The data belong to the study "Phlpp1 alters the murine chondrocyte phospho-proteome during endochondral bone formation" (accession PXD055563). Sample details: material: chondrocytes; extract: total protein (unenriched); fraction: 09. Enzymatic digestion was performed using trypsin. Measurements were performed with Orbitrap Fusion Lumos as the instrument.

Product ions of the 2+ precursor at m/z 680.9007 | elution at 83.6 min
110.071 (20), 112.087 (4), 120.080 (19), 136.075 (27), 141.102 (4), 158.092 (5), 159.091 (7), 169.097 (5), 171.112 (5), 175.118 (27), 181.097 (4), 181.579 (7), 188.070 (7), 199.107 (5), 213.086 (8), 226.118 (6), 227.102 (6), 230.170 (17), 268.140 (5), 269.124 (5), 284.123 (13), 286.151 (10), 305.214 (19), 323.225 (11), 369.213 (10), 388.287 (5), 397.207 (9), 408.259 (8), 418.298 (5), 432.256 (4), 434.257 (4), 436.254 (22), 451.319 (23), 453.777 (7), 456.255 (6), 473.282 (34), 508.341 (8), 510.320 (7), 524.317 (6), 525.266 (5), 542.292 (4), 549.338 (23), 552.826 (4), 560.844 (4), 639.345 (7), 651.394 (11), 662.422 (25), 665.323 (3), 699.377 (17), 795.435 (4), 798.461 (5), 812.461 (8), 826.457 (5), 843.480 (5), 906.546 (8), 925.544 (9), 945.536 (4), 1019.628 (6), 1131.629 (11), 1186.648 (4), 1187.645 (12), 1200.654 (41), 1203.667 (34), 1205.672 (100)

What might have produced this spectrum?
[TMTpro]-MILPEGIQR
Match probability: 99%

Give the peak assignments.
175.118 -> y1; 473.282 -> y4; 699.377 -> y6; 812.461 -> y7; 925.544 -> y8; 436.254 -> b1; 549.338 -> b2; 662.422 -> b3; 945.536 -> b6; 158.092 -> y1-NH3; 286.151 -> y2-NH3; 456.255 -> y4-NH3; 795.435 -> y7-NH3; 408.259 -> a1; 284.123 -> int. PEG; 397.207 -> int. LPEG; 525.266 -> int. PEGIQ; 112.087 -> immonium R-NH3; 305.214 -> cleaved tag

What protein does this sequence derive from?
Activating signal cointegrator 1 complex subunit 3 (Ascc3, E9PZJ8), residues 425 to 433.

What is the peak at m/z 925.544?
At m/z 925.544: y8, corresponding to the last 8 residues (ILPEGIQR), charge 1+.

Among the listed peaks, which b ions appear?
b1, b2, b3 and b6.